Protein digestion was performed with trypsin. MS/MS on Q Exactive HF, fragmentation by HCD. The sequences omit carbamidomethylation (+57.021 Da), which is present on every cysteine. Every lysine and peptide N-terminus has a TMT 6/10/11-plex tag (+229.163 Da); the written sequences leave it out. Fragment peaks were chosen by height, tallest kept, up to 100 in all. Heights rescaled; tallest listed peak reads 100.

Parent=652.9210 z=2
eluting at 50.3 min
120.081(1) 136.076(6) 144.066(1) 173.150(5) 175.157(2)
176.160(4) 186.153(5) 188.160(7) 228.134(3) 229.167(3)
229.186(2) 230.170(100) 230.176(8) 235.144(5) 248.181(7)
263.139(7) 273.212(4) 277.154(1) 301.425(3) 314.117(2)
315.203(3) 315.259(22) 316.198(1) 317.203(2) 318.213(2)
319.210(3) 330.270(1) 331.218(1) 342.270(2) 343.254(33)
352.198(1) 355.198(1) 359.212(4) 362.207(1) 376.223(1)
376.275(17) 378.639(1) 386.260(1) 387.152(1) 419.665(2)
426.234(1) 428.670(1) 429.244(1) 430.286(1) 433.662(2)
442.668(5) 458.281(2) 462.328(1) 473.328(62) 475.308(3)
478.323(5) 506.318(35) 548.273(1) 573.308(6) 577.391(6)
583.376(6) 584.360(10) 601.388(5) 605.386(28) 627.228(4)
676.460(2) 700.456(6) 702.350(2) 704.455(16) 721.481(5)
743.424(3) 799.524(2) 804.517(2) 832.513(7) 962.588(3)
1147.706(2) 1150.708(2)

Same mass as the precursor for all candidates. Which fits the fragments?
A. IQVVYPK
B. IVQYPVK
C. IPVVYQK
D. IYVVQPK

IYVVQPK, option D.

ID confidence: very strong, 99%
Explained peaks:
230.17	cleaved tag
473.33	y2
506.32	b2
343.25	b1
605.39	b3
315.26	a1
376.28	y1
704.46	b4
584.36	y3-17
263.14	internal-YV
832.51	b5
577.39	a3
700.46	y4
583.38	y3-18
136.08	imm Y
235.14	internal-YV-28
601.39	y3
478.32	a2
228.13	internal-VQ
962.59	y6
799.52	y5
804.52	a5
676.46	a4
362.21	internal-YVV